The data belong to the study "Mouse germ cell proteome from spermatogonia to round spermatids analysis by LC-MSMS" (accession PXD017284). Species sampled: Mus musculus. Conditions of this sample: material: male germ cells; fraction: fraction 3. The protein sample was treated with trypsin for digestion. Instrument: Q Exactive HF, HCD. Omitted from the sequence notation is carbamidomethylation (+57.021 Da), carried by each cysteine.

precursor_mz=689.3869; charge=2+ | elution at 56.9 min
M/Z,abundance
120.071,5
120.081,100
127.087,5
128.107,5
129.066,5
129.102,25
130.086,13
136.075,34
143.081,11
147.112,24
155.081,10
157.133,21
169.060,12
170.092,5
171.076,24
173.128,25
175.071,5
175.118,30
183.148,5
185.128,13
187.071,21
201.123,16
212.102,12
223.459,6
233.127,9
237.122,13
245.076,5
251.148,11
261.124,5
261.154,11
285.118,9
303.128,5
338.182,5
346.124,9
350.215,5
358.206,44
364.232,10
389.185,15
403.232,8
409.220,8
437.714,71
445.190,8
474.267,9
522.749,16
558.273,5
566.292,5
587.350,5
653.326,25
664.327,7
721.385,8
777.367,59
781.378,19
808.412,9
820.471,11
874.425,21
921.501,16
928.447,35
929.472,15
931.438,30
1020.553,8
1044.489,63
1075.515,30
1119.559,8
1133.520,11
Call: VTDEILHLVPNK 0.99
Modifications: none; Molecular formula: C62H104N16O19; Mass error: -5.2 ppm; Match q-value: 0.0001; Taxon: Mus musculus; Residues whose order the peaks leave open: V1-T2, D3-E4, L6-H7
Fragment ions: 129.102 y1-H2O | 130.086 y1-NH3 | 147.112 y1 | 173.128 a2 | 201.123 b2 | 261.154 y2 | 358.206 y3 | 445.190 b4 | 558.273 b5 | 808.412 b7 | 921.501 b8